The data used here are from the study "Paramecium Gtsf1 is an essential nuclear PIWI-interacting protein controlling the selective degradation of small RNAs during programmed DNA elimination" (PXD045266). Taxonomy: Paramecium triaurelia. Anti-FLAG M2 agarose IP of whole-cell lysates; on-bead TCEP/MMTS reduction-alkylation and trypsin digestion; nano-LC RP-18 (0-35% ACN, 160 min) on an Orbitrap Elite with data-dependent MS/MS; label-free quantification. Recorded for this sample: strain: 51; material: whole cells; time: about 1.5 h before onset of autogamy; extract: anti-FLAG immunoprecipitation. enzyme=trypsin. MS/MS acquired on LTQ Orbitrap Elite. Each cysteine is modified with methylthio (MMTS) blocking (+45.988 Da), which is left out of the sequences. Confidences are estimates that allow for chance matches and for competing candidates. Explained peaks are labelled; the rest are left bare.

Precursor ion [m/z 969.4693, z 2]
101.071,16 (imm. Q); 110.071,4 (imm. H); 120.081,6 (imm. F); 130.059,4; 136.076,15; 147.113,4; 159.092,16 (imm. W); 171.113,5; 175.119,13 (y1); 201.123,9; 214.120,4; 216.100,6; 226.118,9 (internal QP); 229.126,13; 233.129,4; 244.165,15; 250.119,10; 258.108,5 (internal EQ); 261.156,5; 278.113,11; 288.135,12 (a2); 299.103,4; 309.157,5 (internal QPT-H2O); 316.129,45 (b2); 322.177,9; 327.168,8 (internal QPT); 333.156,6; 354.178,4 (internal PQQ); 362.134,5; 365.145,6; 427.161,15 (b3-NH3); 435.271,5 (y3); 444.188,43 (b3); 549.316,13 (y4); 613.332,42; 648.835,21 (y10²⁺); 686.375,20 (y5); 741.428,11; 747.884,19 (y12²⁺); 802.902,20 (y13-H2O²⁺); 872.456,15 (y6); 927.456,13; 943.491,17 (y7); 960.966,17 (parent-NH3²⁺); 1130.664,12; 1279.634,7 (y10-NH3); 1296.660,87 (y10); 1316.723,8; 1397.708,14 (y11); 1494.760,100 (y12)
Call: WEQPTPQQAWHNLFR, 0.45; else WEQPTPQQAWHNIFR, 0.45
Leucine and isoleucine cannot be told apart here.
Precursor neutral mass: 1936.924 Da